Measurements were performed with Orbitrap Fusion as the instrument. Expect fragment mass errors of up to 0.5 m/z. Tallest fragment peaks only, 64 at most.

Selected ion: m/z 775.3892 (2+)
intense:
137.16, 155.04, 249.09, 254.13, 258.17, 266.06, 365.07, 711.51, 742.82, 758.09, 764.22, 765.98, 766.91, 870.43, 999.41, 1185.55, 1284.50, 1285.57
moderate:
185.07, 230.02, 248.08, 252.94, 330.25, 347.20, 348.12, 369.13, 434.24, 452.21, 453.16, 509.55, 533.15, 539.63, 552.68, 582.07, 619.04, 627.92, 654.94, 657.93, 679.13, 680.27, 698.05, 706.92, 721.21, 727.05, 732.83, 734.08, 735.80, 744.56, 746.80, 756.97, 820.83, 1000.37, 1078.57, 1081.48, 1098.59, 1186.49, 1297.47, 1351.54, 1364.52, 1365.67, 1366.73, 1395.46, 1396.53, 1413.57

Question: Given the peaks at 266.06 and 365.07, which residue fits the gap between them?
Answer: The interval measures 99.01 and matches valine (V), residue mass 99.07.

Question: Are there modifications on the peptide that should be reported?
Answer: Yes. Present: a heavy SILAC label on K14.

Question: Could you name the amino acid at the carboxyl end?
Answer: Lysine (K).

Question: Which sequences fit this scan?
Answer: HQVSVEGTNQTDVK(+8)
Probability correct: 0.99

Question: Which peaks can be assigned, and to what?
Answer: y1+ (155.04), y2+ (254.13), y3+ (369.13), y8+ (870.43), y9+ (999.41), y10+ (1098.59), y11+ (1185.55), y12+ (1284.50), y13++ (706.92), b2+ (266.06), b3+ (365.07), b4+ (452.21), b6+ (680.27), b13+ (1395.46), y1-H2O+ (137.16), y10-NH3+ (1081.48), b2-H2O+ (248.08), b2-NH3+ (249.09), b3-H2O+ (347.20), b4-H2O+ (434.24), b5-H2O+ (533.15), precursor-H2O++ (765.98), y9+ isotope (1000.37), y11+ isotope (1186.49), y12+ isotope (1285.57)

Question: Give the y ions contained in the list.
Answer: y1, y2, y3, y8, y9, y10, y11, y12 and y13.